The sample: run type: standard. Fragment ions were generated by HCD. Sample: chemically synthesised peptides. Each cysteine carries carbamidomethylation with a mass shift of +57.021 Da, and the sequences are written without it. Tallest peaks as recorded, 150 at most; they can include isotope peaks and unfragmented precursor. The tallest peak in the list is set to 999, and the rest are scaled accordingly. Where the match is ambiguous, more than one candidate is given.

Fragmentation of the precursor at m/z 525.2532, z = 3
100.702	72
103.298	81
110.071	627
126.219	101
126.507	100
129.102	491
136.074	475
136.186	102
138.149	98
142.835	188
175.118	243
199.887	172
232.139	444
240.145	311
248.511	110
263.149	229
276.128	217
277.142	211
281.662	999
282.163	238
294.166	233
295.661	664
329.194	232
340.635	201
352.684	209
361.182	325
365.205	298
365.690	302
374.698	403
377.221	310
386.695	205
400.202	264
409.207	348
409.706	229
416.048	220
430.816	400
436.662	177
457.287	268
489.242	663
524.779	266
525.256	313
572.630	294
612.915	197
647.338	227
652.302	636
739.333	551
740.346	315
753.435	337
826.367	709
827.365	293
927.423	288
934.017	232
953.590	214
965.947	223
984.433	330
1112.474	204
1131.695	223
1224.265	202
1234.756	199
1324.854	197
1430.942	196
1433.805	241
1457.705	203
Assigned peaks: 175.12 = y1 +R, 232.14 = y2 +G, 361.18 = y3 +E, 489.24 = y4 +Q, 652.30 = y5 +Y, 739.33 = y6 +S, 826.37 = y7 +S, 927.42 = y8 +T, 984.43 = y9 +G, 1112.47 = y10 +Q, 294.17 = b2 +HR, 365.21 = b3 +A, 295.66 = b5²⁺ +PQ, 647.34 = b6 +G, 374.70 = b7²⁺ +T, 277.14 = b2-NH3, 365.69 = b7-H2O²⁺, 409.21 = b8-H2O²⁺, 525.26 = parent³⁺, 110.07 = imm H, 136.07 = imm Y, 409.71 = b8-H2O²⁺ 13C, 827.37 = y7 13C
Call: HRAPQGTSSYQEGR
Probability: 99%
Modified residues: none
Elemental formula: C64H100N24O23
Calculated mass: 1572.7393 Da
Error: -1.0 ppm
Neutral mass: 1572.738 Da